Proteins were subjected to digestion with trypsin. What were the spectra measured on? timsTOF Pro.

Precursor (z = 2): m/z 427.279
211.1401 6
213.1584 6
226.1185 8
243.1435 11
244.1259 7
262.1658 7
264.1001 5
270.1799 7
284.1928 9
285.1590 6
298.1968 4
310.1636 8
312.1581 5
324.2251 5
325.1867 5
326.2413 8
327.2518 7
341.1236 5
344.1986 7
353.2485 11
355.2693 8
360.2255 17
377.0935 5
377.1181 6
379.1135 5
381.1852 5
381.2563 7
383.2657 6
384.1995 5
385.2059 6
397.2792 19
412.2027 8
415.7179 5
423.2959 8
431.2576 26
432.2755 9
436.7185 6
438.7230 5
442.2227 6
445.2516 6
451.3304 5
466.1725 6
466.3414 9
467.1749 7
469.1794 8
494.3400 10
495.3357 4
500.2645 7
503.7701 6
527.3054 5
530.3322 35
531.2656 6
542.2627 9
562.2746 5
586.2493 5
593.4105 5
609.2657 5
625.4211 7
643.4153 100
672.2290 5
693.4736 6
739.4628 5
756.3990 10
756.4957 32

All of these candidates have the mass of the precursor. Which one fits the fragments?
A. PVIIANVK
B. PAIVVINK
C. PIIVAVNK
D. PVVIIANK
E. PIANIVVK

The answer is C.

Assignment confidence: 99%
Fragment matches: b2 (211.14), internal IV (213.16), y2-H2O (243.14), y2-NH3 (244.13), internal VAV (270.18), b3 (324.23), internal IIV (326.24), y3 (360.23), internal IVAV (383.27), internal IIVA (397.28), b4 (423.30), y4 (431.26), a5 (466.34), b5 (494.34), y5 (530.33), b6 (593.41), y6 (643.42), y7-NH3 (739.46), y7 (756.50)